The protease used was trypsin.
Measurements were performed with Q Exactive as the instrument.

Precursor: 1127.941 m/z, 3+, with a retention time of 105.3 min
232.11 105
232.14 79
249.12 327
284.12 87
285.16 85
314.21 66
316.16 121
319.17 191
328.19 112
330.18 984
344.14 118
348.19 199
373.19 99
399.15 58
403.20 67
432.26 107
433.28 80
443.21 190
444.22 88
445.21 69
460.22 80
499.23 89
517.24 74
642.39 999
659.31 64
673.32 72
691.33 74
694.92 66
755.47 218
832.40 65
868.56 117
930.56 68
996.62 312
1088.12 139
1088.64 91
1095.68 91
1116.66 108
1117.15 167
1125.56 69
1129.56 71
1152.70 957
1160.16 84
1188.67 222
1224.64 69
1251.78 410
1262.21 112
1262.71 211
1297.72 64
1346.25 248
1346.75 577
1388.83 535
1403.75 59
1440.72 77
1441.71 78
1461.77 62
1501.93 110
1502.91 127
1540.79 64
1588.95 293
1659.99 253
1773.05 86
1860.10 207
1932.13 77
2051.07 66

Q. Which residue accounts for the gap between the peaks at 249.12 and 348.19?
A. It works out to 99.07, which fits valine (V) (residue mass 99.07).

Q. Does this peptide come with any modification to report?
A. No modification to report.

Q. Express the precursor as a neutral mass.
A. 3380.801 Da, where the mass equals 3 times (m/z − 1.00728).

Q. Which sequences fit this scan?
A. FTVLDDPAFGSGPFASLASLHVGVQLLPLLSGR
How sure: confident

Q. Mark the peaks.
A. 232.14 is y2; 319.17 is y3; 432.26 is y4; 642.39 is y6; 755.47 is y7; 868.56 is y8; 996.62 is y9; 1095.68 is y10; 1152.70 is y11; 1251.78 is y12; 1388.83 is y13; 694.92 is y13²⁺; 1501.93 is y14; 1588.95 is y15; 1659.99 is y16; 1860.10 is y18; 930.56 is y18²⁺; 1088.12 is y21²⁺; 1160.16 is y23²⁺; 1188.67 is y24²⁺; 1262.21 is y25²⁺; 1297.72 is y26²⁺; 1346.25 is y27²⁺; 1403.75 is y28²⁺; 249.12 is b2; 348.19 is b3; 691.33 is b6; 330.18 is b3-H2O; 673.32 is b6-H2O; 284.12 is internal-DPA; 314.21 is internal-TVL; 316.16 is internal-PAF; 328.19 is internal-VLD; 344.14 is internal-LDD; 373.19 is internal-PAFG; 399.15 is internal-DDPA; 403.20 is internal-PFAS; 443.21 is internal-VLDD; 460.22 is internal-PAFGS; 517.24 is internal-PAFGSG; 1262.71 is y25²⁺ M+1; 1346.75 is y27²⁺ M+1

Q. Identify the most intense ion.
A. The annotation at m/z 642.39 is y6, which stands for the last 6 residues (PLLSGR), charge 1+.

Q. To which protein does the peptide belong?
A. AsmA domain-containing protein (NITMOv2_0201, A0A0K2G6P0), residues 66 to 98.

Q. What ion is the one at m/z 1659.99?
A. The peak at m/z 1659.99 is y16: the last 16 residues (ASLHVGVQLLPLLSGR), charge 1+.

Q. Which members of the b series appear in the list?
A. b2, b3 and b6.